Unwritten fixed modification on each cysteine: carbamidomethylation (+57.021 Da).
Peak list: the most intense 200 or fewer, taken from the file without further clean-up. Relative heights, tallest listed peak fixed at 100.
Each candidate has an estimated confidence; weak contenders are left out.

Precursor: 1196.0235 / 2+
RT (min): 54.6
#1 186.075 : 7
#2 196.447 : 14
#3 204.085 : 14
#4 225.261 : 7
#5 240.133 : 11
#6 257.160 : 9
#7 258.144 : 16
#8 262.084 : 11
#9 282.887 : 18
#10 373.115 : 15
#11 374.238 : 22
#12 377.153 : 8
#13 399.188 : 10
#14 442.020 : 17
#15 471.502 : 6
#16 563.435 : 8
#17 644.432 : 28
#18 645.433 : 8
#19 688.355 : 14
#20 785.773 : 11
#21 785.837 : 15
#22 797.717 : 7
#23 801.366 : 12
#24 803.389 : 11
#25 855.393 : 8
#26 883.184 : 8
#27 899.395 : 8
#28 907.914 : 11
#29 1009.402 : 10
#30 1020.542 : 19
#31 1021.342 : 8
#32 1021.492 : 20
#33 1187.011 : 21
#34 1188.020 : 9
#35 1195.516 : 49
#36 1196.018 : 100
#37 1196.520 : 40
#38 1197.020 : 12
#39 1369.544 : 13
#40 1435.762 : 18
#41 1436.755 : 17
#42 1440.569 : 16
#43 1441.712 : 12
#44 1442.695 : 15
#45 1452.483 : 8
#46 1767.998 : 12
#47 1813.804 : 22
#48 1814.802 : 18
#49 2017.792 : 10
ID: VSETCPDCPSHVAFDNAEVQK via the M+1 peak [0.90]
Modified residues: only the fixed ones
Chemical formula: C99H152N28O37S2
Theoretical neutral mass: 2389.0315 Da
Share of listed intensity explained: 55%
Bond coverage: 8 of 20
Interpreted peaks: 257.160 [y2-H2O], 258.144 [y2-NH3], 373.115 [internal CPD], 374.238 [y3], 399.188 [b4-H2O], 688.355 [y6], 801.366 [y14++], 803.389 [y7], 1021.492 [y9], 1187.011 [prec-NH3++], 1195.516 [prec++], 1196.018 [prec++ 13C], 1196.520 [prec++ 13C2], 1197.020 [prec++ 13C3], 1369.544 [b12], 1440.569 [b13], 1441.712 [y13], 1813.804 [y16], 1814.802 [y16 13C]

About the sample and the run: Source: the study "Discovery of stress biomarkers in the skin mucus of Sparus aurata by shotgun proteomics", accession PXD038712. Origin (species): Sparus aurata. The sample: material: skin mucus; treatment: hypoxia. Protein digestion was performed with trypsin. Acquisition was done on Q Exactive.